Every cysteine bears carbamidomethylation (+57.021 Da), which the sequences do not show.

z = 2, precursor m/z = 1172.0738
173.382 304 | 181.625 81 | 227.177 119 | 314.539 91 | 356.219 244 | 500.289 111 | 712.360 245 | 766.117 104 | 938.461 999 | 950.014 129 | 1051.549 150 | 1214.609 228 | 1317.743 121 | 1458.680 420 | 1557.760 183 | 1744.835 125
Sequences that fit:
1. IIELMDAVDEYIPEPDRPLD	0.90
Modified residues: none | Chemical formula: C104H163N23O36S | Share of listed intensity explained: 74% | Specificity: one end was not made by the enzyme | Residues whose order the peaks leave open: L4-A7, D9-E10, P13-E14, P15-D16, R17-D20
Matched peaks:
173.382 304 <n/a> | 181.625 81 <n/a> | 227.177 119 <b2> | 314.539 91 <n/a> | 356.219 244 <b3> | 500.289 111 <y4> | 712.360 245 <y6> | 766.117 104 <n/a> | 938.461 999 <y8> | 950.014 129 <n/a> | 1051.549 150 <y9> | 1214.609 228 <y10> | 1317.743 121 <n/a> | 1458.680 420 <y12> | 1557.760 183 <y13> | 1744.835 125 <n/a>

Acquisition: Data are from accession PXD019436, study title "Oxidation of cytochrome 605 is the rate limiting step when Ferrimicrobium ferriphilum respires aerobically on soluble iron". Sample: Ferrimicrobium acidiphilum DSM 19497. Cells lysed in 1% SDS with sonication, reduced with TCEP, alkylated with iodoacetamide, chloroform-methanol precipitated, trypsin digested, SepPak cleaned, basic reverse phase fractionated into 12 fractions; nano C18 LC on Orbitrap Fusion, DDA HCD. Experimental condition: strain: DSM 19497; material: cells. Protease used: trypsin. Acquisition: HCD on Orbitrap Fusion.